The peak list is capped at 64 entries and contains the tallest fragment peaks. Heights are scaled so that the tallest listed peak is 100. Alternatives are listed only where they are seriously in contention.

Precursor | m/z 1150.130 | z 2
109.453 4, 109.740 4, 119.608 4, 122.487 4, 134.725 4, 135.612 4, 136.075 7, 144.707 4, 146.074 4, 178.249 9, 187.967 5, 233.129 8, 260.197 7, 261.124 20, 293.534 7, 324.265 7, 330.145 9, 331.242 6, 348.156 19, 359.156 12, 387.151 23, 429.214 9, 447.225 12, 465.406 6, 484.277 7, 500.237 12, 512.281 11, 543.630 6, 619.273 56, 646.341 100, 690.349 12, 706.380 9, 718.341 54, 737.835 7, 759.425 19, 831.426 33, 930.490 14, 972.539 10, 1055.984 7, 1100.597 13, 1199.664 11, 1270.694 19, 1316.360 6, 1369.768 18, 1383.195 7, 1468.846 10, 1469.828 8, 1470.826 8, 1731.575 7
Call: (+26.02)-YASVGDVIVVAVQNVIPSSDIK
Posterior probability: 90%
Modifications: an acetaldehyde adduct on the N-terminus | Matched intensity: 77% | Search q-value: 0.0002 | Protein: Large ribosomal subunit protein uL14 (rplN, A0A0H5B628) | Protein's organism: Prevotella intermedia | Measured neutral mass: 2298.245 Da
Peak annotations:
136.08 → Imm-Y
233.13 → a2
260.20 → y2
261.12 → b2
330.15 → b3-H2O
348.16 → b3
359.16 → int(SVGD)
387.15 → int(PSSD)
429.21 → b4-H2O
447.23 → b4
500.24 → int(PSSDI)
619.27 → b6
646.34 → y6
690.35 → a7
718.34 → b7
759.43 → y7
831.43 → b8
930.49 → b9
972.54 → y9
1100.60 → b11
1199.66 → b12
1270.69 → y12
1369.77 → y13
1468.85 → y14

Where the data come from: The sample originates from Prevotella intermedia ATCC 25611 = DSM 20706. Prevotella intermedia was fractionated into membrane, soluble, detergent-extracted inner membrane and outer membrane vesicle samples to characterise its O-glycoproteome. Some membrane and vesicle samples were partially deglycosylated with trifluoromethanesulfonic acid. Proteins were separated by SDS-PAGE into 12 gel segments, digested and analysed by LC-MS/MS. Sample details: strain: ATCC 25611. The protein sample was treated with trypsin for digestion. MS instrument: Orbitrap Fusion Lumos.